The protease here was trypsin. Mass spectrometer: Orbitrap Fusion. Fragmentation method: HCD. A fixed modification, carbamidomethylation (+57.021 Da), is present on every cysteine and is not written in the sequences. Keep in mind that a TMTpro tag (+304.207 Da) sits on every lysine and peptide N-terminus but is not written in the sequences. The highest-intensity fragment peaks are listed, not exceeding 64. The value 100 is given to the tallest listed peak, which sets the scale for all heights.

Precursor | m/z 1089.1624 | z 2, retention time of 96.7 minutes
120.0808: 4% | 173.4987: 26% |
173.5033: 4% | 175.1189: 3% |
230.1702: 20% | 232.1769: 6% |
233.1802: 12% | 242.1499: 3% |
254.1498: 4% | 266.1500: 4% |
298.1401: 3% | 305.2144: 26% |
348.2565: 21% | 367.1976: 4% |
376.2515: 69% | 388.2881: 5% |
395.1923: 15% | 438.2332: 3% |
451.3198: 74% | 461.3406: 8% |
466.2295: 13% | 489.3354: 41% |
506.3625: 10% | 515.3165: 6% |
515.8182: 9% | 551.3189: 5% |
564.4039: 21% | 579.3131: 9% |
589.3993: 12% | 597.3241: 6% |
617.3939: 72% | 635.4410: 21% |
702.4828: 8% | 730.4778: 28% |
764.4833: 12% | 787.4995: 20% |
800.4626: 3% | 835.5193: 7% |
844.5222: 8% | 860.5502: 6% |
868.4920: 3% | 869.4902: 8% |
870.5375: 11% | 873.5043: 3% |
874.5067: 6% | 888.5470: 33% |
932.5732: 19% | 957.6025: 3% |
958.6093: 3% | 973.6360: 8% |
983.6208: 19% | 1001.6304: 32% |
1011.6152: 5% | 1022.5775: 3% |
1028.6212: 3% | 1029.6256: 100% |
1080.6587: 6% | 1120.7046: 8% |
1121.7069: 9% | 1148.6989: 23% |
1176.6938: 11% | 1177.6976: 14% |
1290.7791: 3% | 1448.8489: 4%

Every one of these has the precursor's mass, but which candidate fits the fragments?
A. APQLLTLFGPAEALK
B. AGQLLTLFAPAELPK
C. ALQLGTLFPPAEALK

C, sequence ALQLGTLFPPAEALK. Totals of matched b and y ions: 7 for A, 9 for B and 17 for C.

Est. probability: 0.99
Matched peaks: y1 at 451.3198, y2 at 564.4039, y3 at 635.4410, y4 at 764.4833, y5 at 835.5193, y6 at 932.5732, y7 at 1029.6256, y7^2 at 515.3165, y8 at 1176.6938, b1 at 376.2515, b2 at 489.3354, b3 at 617.3939, b4 at 730.4778, b5 at 787.4995, b6 at 888.5470, b7 at 1001.6304, b8 at 1148.6989, y7-H2O at 1011.6152, b6-H2O at 870.5375, b7-H2O at 983.6208, a1 at 348.2565, a2 at 461.3406, a3 at 589.3993, a4 at 702.4828, a6 at 860.5502, a7 at 973.6360, a8 at 1120.7046, precursor-NH3^2 at 1080.6587, LQ internal at 242.1499, PPA internal at 266.1500, PAE internal at 298.1401, PPAE internal at 395.1923, PPAEA internal at 466.2295, PPAEAL internal at 579.3131, imm F at 120.0808, intact tag at 305.2144, a8 M+1 at 1121.7069, y8 M+1 at 1177.6976